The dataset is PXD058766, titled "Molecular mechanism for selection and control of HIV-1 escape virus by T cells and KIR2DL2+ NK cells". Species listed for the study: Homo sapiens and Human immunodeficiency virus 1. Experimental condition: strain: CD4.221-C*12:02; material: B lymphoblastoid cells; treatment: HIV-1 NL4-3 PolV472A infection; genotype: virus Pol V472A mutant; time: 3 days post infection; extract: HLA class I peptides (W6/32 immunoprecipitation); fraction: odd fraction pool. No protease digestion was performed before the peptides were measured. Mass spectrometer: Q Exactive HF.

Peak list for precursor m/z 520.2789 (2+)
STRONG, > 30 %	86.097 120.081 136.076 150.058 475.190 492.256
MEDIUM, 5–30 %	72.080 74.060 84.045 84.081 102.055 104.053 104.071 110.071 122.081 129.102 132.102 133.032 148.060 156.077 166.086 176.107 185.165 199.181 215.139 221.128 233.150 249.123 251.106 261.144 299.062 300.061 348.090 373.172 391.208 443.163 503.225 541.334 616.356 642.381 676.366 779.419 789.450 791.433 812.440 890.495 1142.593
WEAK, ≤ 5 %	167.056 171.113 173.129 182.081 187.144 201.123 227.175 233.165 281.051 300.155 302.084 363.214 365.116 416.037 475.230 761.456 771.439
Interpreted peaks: y1 +M = 150.058, y2 +T = 251.106, y7 = 791.433, b2 +FT = 249.123, b6 = 676.366, b7 +L = 789.450, b8 +T = 890.495, b7-18 = 771.439, a2 = 221.128, a7 = 761.456, internal-LGE = 300.155, imm. T = 74.060, imm. E-18 = 84.045, imm. K-17 = 84.081, imm. L/I = 86.097, imm. E = 102.055, imm. M = 104.053, imm. F = 120.081
Putative IDs:
  FTKLGELTM | firm, 98%
Modifications: none
Molecular formula: C47H78N10O14S
Calculated mass: 1038.5420 Da
Precursor mass error: +1.2 ppm
Bond coverage: 4 of 8
Measured neutral mass: 1038.543 Da
Order not shown by the fragments: F1-T2, K3-E6